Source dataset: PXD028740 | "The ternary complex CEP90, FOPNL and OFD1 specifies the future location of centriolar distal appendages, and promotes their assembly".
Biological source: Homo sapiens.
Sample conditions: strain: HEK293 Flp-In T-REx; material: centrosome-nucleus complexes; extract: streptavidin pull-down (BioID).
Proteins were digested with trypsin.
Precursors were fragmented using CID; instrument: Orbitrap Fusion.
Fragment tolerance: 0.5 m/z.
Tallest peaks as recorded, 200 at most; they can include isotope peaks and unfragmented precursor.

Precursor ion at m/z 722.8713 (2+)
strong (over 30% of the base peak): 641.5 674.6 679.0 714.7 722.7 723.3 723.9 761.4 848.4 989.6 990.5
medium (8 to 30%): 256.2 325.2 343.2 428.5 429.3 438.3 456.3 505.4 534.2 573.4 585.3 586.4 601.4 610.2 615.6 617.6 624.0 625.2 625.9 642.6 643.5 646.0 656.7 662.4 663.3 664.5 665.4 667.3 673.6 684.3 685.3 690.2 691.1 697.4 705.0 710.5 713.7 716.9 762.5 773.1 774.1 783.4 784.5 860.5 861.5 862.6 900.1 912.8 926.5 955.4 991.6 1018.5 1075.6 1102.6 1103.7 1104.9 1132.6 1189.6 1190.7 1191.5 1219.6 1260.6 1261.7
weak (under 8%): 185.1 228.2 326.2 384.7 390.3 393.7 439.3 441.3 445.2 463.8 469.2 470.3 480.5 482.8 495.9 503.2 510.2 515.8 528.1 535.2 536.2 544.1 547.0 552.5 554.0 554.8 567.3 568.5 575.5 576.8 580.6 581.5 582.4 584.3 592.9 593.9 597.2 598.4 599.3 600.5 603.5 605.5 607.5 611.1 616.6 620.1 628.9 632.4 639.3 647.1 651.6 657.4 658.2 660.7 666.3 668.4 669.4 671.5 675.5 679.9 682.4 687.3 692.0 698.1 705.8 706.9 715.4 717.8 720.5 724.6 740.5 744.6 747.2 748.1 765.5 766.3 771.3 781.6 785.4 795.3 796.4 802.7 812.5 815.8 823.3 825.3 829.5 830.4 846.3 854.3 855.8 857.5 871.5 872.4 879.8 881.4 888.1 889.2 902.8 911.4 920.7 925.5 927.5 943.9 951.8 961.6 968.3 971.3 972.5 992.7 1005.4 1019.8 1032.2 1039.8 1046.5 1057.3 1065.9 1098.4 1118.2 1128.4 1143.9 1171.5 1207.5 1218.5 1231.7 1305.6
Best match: SPASIEVVKPM(ox)EAA
ID confidence: 99%
PTMs: oxidation on M11
Calculated monoisotopic mass: 1443.7279 Da
Precursor error: +0.1 ppm
Intensity explained: 21%
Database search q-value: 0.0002
Organism: Homo sapiens
Peptide ends: one end was not made by the enzyme
Order taken from the database: S1-P2, P10-A14
Fragment ions:
- y9, 989.6
- y7, 761.4
- y8, 860.5
- y6, 662.4
- b7, 684.3
- b5-18, 438.3
- y5, 534.2
- b8, 783.4
- y10, 1102.6
- precursor-18^2, 713.7
- b4, 343.2
- b5, 456.3
- y11, 1189.6
- y7+i, 762.5
- b6, 585.3
- y11+i, 1190.7
- b7+i, 685.3
- b3, 256.2
- b4-18, 325.2
- y12, 1260.6
- b2, 185.1
- y5+i, 535.2
- a3, 228.2
- b6-18, 567.3
- b5-18+i, 439.3